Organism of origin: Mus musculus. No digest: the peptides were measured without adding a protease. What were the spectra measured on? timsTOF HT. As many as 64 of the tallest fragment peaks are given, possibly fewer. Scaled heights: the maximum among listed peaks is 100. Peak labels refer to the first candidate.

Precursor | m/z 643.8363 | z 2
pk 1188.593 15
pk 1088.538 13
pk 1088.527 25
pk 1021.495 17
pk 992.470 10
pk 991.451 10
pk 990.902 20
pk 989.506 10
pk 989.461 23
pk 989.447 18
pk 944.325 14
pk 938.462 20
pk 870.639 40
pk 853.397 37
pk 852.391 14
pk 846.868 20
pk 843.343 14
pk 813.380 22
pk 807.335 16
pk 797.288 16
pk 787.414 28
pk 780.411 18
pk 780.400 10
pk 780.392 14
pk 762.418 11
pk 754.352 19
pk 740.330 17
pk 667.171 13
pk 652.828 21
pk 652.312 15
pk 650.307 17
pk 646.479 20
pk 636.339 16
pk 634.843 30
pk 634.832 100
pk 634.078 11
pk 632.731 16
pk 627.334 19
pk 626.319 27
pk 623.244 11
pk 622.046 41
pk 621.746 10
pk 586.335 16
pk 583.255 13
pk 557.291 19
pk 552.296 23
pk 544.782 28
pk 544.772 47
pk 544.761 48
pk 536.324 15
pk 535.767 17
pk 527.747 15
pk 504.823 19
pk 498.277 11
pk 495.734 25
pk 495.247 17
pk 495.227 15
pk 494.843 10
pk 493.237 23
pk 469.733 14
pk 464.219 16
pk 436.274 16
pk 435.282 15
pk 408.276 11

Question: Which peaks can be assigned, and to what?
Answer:
y(8)+ 852.391
y(9)+ 989.447
y(9)++ 495.227
y(10)+ 1088.527
y(10)++ 544.761
b(5)+ 536.324
b(7)+ 780.392
b(9)+ 938.462
b(9)++ 469.733
y(10)-H2O++ 535.767
b(10)-H2O+ 1021.495
parent-H2O++ 634.832

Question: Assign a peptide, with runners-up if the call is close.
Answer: VVVHTEDGTTTK
Match probability: 99%
Alternatives: none close

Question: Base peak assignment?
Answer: Ion parent-H2O++ is the peak at m/z 634.832: the whole peptide after loss of water.

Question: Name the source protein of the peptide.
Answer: ATP synthase F(1) complex subunit delta, mitochondrial (Atp5f1d, Q9D3D9), residues 85 to 96.

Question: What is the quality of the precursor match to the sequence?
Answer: Since the calculated m/z is 643.8330, the error works out to +5.2 ppm.

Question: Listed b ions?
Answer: b5, b7 and b9.